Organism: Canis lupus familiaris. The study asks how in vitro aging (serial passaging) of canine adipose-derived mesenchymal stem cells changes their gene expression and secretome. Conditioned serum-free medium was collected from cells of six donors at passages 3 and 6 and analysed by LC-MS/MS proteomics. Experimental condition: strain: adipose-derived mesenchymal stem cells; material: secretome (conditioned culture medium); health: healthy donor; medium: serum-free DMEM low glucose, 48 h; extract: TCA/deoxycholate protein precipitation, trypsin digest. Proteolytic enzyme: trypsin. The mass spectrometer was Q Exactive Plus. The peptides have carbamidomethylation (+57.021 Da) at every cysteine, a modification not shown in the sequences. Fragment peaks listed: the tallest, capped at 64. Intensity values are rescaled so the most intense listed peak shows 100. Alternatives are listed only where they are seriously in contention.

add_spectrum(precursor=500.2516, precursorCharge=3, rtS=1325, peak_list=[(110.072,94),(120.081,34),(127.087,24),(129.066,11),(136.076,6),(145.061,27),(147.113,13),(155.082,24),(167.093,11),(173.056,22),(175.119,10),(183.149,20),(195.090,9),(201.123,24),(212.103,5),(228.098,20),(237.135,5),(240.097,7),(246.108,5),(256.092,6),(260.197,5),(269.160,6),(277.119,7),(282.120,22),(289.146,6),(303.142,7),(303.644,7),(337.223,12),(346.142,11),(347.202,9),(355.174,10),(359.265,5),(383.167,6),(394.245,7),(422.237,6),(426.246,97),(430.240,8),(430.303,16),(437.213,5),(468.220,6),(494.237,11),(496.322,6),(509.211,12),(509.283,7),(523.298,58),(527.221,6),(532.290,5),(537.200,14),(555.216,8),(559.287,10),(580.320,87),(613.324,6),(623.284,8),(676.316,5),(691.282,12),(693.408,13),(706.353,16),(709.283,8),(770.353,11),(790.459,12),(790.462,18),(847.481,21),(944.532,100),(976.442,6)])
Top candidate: DGTSGHPGPIGPPGPR - confident
Modified residues: none | Precursor mass error: +0.4 ppm | Share of listed intensity explained: 67% | Cleavages seen: 10 of 15 | Protein match: Collagen type III alpha 1 chain (COL3A1, A0A8C0MYN9) | Position in protein: 1151-1166 | Protein's organism: Canis lupus | Order not shown by the fragments: D1-G2, S4-H6, P13-P15
Fragment matches:
110.07	imm(H)
127.09	int PG-CO
145.06	a2
155.08	int PG
167.09	int GH-CO
173.06	b2
175.12	y1
195.09	int GH
246.11	a3
256.09	b3-H2O
282.12	int SGH
346.14	b8-H2O++
347.20	y7++
383.17	int TSGH
422.24	int PGPIG
426.25	y4
523.30	y5
527.22	a6
537.20	b6-H2O
555.22	b6
580.32	y6
613.32	y13++
691.28	b8-H2O
693.41	y7
709.28	b8
790.46	y8
847.48	y9
944.53	y10
976.44	b11